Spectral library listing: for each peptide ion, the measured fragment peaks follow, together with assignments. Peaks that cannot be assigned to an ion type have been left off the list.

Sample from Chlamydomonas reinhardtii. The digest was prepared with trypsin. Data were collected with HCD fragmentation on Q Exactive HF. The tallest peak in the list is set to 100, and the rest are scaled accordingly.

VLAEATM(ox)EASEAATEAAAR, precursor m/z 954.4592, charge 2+
155.082=17.70% int. AT-18
157.133=23.55% int. LA-28
158.093=17.71% y1-17
173.092=23.35% int. AT
175.119=100.00% y1
185.129=30.62% int. LA
185.165=49.53% a2
201.087=49.94% int. AE
213.160=63.93% b2
272.126=27.94% int. AEA
284.197=37.47% b3
388.231=24.33% y4
689.356=31.62% y7
760.393=52.75% y8
976.468=80.21% y10
1047.502=58.26% y11
1176.554=22.61% y12
1259.582=56.73% y13-64
Certainty: secure, 99%